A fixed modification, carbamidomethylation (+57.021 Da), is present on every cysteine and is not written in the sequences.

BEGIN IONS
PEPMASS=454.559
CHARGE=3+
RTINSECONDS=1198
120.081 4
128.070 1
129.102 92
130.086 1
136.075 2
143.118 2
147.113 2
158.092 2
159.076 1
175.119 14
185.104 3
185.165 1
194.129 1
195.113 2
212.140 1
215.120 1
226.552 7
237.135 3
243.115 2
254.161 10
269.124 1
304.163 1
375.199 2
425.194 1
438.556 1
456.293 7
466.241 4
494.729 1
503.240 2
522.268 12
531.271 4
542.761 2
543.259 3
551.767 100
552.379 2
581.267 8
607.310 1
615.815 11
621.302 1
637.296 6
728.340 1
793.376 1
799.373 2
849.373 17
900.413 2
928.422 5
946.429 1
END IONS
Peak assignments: {"175.119": "y1 +R", "304.163": "y2 +E", "375.199": "y3 +A", "522.268": "y4 +F", "637.296": "y5 +D", "849.373": "y7 +PD", "425.194": "y7++", "503.240": "y8++ +R", "551.767": "y9++ +P", "615.815": "y10++ +K", "158.092": "y1-NH3", "494.729": "y8-NH3++", "542.761": "y9-H2O++", "543.259": "y9-NH3++", "243.115": "b2-NH3", "254.161": "int. PR", "466.241": "int. PRPD", "581.267": "int. PRPDD", "728.340": "int. PRPDDF", "120.081": "imm(F)"}
Best hit: MKPRPDDFAER
Estimated confidence: 99%
Molecular formula: C58H92N18O18S
Monoisotopic mass: 1360.6558 Da
Explained intensity: 58%
Cleavages seen: 9 of 10
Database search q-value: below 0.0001
From protein: D-ornithine 4,5-aminomutase S subunit (Ferpe_1993, H9UEU8)
Taxon: Fervidobacterium pennivorans
Observed mass: 1360.655 Da

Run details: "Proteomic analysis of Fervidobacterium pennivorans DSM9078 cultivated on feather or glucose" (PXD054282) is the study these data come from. Taxon: Fervidobacterium pennivorans DSM 9078. Recorded for this sample: strain: DSM 9078; genome: CP003260. Peptides were generated by digestion with trypsin. MS used: Orbitrap Exploris 480.